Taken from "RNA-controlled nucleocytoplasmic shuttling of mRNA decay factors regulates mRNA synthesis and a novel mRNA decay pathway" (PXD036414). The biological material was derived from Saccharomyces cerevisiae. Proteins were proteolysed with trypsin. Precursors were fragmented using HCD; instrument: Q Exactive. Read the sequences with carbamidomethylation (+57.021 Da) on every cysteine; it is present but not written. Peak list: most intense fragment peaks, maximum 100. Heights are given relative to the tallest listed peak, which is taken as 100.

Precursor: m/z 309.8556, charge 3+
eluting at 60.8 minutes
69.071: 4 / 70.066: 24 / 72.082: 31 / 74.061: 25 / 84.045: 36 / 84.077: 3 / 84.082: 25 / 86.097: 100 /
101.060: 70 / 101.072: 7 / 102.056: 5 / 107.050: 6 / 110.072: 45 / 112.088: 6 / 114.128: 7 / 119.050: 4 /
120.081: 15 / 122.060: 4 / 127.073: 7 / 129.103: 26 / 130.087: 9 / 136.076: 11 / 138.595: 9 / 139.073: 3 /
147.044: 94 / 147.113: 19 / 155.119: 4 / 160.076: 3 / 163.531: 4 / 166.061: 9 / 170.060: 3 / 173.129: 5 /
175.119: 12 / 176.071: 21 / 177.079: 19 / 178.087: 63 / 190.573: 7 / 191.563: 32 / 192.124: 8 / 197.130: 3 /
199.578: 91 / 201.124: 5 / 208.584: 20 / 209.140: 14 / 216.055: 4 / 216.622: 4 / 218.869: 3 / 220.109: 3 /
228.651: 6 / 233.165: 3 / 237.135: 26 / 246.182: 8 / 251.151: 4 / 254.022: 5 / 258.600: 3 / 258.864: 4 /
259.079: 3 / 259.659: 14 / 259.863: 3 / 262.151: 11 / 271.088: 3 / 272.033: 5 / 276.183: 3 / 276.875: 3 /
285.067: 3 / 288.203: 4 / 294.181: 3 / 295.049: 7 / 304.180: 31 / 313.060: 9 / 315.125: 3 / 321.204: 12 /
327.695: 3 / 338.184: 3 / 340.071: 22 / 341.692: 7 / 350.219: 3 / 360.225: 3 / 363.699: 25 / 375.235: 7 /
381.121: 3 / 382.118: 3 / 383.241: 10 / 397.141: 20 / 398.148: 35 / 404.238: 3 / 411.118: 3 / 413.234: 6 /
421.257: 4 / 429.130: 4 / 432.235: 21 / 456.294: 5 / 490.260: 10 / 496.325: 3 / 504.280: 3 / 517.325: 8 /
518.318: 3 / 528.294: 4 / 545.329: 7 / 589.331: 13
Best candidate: RFQIHVK - good
Modifications: none; Molecular formula: C43H70N14O9; Theoretical neutral mass: 926.5450 Da; Explained intensity: 33%; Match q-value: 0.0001; Protein's organism: Saccharomyces cerevisiae; Measured neutral mass: 926.545 Da; Residues the ladder does not order: R1-F2
Annotation: 147.113: y1 +K; 74.061: y1(2+); 246.182: y2 +V; 383.241: y3 +H; 192.124: y3(2+); 496.325: y4 +I; 304.180: b2 +RF; 432.235: b3 +Q; 216.622: b3(2+); 341.692: b5(2+) +IH; 129.103: y1-H2O; 130.087: y1-NH3; 528.294: b4-NH3; 276.183: a2; 404.238: a3; 350.219: internal-IHV; 72.082: V immonium; 84.045: Q-NH3 immonium; 84.082: K-NH3 immonium; 86.097: L/I immonium; 101.072: Q immonium; 110.072: H immonium; 112.088: R-NH3 immonium; 120.081: F immonium